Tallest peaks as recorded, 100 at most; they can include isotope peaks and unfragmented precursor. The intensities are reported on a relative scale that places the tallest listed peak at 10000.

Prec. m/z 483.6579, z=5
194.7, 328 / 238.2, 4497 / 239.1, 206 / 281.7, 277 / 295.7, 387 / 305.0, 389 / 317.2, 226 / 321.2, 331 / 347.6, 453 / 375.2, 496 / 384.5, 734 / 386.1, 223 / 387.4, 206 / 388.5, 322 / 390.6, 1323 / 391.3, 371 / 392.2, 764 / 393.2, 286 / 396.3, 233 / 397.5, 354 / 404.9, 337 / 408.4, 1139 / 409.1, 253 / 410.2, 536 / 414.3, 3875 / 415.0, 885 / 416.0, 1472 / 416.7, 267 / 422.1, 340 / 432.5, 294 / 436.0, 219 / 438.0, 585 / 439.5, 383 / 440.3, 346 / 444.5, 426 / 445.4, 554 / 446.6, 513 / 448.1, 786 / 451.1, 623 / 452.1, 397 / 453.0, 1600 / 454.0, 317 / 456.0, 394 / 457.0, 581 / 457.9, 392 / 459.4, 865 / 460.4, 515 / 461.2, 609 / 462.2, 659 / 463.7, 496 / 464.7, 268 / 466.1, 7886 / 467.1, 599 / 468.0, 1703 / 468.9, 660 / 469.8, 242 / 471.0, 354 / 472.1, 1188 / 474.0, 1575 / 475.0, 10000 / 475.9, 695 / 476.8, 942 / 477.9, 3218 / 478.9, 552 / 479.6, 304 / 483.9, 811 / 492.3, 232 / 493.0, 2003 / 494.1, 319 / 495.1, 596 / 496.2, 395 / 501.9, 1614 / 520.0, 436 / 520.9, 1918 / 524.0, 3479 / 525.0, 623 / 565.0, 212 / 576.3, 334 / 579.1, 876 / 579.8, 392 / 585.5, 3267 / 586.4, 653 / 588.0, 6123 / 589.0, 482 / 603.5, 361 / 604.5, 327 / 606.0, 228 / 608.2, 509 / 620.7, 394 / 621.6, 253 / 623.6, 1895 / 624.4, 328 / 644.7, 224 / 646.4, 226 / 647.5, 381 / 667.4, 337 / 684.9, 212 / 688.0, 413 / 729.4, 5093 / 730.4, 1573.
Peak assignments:
- y10(3+), 416.0
- b4(2+), 520.9
- y8(2+), 524.0
- b5(2+), 585.5
- y9(2+), 588.0
- b3, 608.2
- y10(2+), 623.6
Matches:
  [TMTpro]-STDK[TMTpro]EAQGQQFHHHR	90%
Formula: C91[13C]14H162N30[15N]4O31
Source protein: Protein FAM83G (FAM83G, A6ND36)
Species: Homo sapiens
Neutral mass: 2413.253 Da
Residues the ladder does not order: S1-D3, G8-R15

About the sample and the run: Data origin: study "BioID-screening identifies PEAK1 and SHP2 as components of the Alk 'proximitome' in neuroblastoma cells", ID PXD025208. The specimen is from Homo sapiens. Enzyme used for proteolysis: trypsin. The mass spectrometer used was Orbitrap Fusion Lumos, with CID as the fragmentation method. The fragment scans are low resolution (about ±0.5 m/z).